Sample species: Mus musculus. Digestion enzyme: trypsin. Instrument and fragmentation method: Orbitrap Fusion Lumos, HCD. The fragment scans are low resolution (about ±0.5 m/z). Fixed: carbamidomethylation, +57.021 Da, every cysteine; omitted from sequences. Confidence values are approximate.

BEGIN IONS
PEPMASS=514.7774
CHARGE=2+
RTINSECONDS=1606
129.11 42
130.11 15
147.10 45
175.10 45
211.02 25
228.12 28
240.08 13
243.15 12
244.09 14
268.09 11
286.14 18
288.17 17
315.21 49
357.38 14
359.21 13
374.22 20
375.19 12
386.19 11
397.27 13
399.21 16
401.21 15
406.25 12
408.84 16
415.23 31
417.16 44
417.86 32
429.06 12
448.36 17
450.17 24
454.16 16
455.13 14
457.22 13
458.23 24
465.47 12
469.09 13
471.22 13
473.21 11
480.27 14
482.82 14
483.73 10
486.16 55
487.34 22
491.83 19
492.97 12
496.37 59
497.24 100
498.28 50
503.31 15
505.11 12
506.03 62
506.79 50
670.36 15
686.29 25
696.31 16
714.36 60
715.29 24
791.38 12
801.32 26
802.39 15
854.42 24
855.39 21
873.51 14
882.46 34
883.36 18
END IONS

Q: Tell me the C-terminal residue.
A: Residue: lysine (K).

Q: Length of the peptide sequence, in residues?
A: It contains 11 residues.

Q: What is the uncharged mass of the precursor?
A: The m/z less the proton mass (1.00728), all multiplied by 2, is 1027.540 Da.

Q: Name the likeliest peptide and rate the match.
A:
1. ARPGSGSTPAK: firm, 99%

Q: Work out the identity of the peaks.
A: y1+ at 147.10; y3+ at 315.21; y5+ at 503.31; y9+ at 801.32; y9++ at 401.21; b2+ at 228.12; b8+ at 714.36; b10+ at 882.46; y1-H2O+ at 129.11; y4-NH3+ at 399.21; b2-NH3+ at 211.02; b8-H2O+ at 696.31; parent-H2O++ at 506.03; b8+ isotope at 715.29; y9+ isotope at 802.39; b10+ isotope at 883.36